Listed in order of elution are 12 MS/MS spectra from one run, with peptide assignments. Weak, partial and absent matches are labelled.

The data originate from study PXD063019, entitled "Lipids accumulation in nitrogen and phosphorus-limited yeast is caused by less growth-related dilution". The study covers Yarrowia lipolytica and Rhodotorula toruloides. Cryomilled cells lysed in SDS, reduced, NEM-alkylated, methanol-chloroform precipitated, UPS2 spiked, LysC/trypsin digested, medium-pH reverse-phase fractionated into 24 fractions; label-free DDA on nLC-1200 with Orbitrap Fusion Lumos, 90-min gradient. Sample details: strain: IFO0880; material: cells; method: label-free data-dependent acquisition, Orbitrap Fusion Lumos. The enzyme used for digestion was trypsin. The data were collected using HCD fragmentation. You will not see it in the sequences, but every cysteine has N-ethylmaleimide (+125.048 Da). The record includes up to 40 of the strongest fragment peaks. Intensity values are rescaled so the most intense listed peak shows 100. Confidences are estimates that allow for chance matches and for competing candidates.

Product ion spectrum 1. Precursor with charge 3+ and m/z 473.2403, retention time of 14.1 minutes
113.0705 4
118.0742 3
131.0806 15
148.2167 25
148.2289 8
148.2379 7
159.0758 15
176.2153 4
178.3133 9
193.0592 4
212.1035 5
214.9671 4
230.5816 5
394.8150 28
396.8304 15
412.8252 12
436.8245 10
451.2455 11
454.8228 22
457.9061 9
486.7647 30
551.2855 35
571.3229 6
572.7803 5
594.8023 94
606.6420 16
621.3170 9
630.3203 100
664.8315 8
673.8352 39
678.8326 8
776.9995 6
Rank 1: ASASEASSRPTTPR
Assignment confidence: very high
Also possible: none in contention
Identified fragments: 571.3229 = y5+ | 451.2455 = y8++ +SSR | 486.7647 = y9++ +A | 551.2855 = y10++ +E | 594.8023 = y11++ +S | 630.3203 = y12++ +A | 673.8352 = y13++ +S | 159.0758 = b2+ +AS | 621.3170 = y12-H2O++ | 664.8315 = y13-H2O++ | 212.1035 = b3-H2O+ | 131.0806 = a2+

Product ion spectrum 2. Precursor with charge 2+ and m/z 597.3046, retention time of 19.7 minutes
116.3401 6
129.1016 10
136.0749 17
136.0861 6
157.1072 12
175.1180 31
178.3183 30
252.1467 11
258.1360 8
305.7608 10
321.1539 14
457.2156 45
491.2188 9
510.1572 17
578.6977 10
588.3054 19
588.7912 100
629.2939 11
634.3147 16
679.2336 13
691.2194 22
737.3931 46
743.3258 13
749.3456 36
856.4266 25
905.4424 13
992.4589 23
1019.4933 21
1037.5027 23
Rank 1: RGQDAQSLYR
Assignment confidence: moderate
Also possible: none in contention
Identified fragments: 175.1180 = y1+ +R | 737.3931 = y6+ | 1037.5027 = y9+ +GQD | 457.2156 = b4+ | 856.4266 = b8+ | 1019.4933 = b9+ +Y | 157.1072 = y1-H2O+ | 321.1539 = y2-NH3+ | 588.3054 = p-H2O++ | 588.7912 = p-NH3++ | 136.0749 = Imm-Y

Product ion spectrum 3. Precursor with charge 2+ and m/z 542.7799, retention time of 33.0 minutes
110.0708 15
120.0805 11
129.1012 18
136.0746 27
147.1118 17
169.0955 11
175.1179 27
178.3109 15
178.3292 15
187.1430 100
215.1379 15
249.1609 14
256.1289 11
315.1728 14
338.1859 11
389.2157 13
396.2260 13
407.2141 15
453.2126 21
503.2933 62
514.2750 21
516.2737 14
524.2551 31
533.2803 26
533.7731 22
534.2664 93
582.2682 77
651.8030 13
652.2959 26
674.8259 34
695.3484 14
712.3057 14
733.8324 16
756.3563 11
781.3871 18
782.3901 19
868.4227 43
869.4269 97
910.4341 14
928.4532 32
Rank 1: RFYDLSQR
Assignment confidence: high
Also possible: none in contention
Identified fragments: 175.1179 = y1+ +R | 503.2933 = y4+ +LSQ | 781.3871 = y6+ +YD | 928.4532 = y7+ +F | 582.2682 = b4+ | 695.3484 = b5+ +L | 782.3901 = b6+ +S | 910.4341 = b7+ +Q | 533.7731 = p-H2O++ | 534.2664 = p-NH3++ | 120.0805 = Imm-F | 136.0746 = Imm-Y

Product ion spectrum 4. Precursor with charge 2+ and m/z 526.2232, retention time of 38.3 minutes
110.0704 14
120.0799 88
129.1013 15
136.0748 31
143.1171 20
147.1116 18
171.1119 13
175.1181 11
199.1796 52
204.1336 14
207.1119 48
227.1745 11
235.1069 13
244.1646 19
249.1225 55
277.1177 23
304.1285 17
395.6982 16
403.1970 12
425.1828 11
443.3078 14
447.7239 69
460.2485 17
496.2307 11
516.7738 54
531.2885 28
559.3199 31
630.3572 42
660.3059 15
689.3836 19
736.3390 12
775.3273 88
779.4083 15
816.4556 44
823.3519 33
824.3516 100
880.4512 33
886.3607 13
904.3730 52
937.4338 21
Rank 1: FEDCEVGK
Assignment confidence: high
Also possible: none in contention
Identified fragments: 147.1116 = y1+ +K | 204.1336 = y2+ +G | 660.3059 = y5+ +CEV | 775.3273 = y6+ +D | 904.3730 = y7+ +E | 277.1177 = b2+ +FE | 129.1013 = y1-H2O+ | 886.3607 = y7-H2O+ | 249.1225 = a2+ | 120.0799 = Imm-F

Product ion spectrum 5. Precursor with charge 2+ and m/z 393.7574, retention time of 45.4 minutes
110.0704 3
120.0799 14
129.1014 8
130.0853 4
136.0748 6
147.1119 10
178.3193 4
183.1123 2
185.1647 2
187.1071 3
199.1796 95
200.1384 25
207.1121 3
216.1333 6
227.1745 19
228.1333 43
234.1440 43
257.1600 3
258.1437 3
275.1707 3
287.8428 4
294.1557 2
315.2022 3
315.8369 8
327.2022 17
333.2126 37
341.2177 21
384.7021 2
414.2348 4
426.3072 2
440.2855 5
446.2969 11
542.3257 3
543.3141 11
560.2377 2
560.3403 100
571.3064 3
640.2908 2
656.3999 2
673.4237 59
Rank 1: LLNIVSK
Assignment confidence: high
Also possible: none in contention
Identified fragments: 147.1119 = y1+ +K | 234.1440 = y2+ +S | 333.2126 = y3+ +V | 446.2969 = y4+ +I | 560.3403 = y5+ +N | 673.4237 = y6+ +L | 227.1745 = b2+ +LL | 341.2177 = b3+ +N | 129.1014 = y1-H2O+ | 130.0853 = y1-NH3+ | 216.1333 = y2-H2O+ | 315.2022 = y3-H2O+ | 542.3257 = y5-H2O+ | 543.3141 = y5-NH3+ | 656.3999 = y6-NH3+ | 199.1796 = a2+ | 187.1071 = VS internal | 200.1384 = LN-CO internal | 228.1333 = LN internal | 327.2022 = NIV internal | 414.2348 = NIVS internal | 440.2855 = LNIV internal

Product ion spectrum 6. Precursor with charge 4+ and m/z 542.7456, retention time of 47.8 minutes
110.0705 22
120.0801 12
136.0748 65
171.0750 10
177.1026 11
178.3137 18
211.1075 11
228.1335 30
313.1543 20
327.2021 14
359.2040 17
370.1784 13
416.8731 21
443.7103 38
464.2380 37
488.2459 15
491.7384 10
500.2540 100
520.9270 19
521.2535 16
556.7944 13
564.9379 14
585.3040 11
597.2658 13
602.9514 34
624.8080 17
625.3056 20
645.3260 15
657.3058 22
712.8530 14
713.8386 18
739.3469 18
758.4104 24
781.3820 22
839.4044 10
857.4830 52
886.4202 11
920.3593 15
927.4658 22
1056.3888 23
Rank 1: unknown

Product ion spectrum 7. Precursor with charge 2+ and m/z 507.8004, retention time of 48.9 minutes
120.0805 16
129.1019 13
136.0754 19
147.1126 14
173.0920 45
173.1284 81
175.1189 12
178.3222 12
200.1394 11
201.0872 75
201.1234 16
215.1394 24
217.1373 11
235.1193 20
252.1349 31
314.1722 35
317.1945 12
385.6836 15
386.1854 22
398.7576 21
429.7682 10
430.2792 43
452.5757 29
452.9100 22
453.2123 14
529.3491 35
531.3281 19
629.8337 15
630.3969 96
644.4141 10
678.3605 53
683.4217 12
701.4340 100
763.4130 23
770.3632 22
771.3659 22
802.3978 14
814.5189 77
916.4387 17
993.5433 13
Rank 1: AELATVIAAR
Assignment confidence: very high
Also possible: none in contention
Identified fragments: 175.1189 = y1+ +R | 317.1945 = y3+ +AA | 430.2792 = y4+ +I | 529.3491 = y5+ +V | 630.3969 = y6+ +T | 701.4340 = y7+ +A | 814.5189 = y8+ +L | 201.0872 = b2+ +AE | 314.1722 = b3+ +L | 683.4217 = y7-H2O+ | 398.7576 = y8-H2O++ | 173.0920 = a2+ | 173.1284 = TV-CO internal | 201.1234 = TV internal

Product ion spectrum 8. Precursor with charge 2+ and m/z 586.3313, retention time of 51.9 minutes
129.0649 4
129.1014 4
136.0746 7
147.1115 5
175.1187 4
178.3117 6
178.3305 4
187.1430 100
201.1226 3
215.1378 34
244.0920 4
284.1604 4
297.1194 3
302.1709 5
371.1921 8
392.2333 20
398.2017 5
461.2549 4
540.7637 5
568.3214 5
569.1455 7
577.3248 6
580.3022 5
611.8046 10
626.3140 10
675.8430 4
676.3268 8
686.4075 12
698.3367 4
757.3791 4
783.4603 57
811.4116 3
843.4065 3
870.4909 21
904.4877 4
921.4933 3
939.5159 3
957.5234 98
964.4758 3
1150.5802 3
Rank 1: unassigned

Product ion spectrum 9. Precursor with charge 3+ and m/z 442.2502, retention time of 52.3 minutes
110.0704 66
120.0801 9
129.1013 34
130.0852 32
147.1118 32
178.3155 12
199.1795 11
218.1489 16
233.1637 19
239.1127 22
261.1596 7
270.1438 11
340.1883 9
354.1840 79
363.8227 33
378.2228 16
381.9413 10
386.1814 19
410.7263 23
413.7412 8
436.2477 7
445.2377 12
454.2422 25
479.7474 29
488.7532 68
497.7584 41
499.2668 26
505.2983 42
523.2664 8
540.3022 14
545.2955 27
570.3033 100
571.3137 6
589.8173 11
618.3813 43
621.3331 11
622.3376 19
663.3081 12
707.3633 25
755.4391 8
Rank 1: none found

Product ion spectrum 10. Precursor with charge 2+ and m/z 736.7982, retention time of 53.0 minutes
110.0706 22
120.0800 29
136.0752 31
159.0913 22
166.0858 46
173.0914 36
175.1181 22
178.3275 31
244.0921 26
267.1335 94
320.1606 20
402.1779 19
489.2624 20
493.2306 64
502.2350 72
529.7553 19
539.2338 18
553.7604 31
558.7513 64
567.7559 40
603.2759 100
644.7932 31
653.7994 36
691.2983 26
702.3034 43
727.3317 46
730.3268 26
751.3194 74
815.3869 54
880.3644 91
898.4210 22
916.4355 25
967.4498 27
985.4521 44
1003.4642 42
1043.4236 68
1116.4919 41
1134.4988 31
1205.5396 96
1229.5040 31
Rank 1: ENWYEGCYQR
Assignment confidence: high
Also possible: none in contention
Identified fragments: 175.1181 = y1+ +R | 751.3194 = y5+ | 880.3644 = y6+ +E | 1043.4236 = y7+ +Y | 1229.5040 = y8+ +W | 244.0921 = b2+ +EN | 402.1779 = a3+ | 136.0752 = Imm-Y | 159.0913 = Imm-W

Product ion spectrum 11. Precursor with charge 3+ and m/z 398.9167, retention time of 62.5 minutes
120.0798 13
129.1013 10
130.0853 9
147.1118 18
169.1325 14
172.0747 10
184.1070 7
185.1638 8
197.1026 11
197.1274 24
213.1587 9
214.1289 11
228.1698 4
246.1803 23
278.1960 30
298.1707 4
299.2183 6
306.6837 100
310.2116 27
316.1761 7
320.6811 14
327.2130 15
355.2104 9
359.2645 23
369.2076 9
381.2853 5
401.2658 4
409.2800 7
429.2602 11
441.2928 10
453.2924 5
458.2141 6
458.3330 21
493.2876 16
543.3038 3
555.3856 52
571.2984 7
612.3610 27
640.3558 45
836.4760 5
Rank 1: unknown

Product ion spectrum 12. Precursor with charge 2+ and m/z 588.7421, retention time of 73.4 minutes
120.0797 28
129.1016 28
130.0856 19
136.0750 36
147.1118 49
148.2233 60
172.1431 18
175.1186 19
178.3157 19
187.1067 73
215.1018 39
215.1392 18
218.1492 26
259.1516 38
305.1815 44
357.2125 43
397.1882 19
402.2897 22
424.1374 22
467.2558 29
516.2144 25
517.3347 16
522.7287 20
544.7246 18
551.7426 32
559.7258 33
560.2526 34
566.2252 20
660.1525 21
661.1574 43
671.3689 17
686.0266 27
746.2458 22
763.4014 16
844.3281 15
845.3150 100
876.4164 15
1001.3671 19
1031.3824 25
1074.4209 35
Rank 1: no reliable match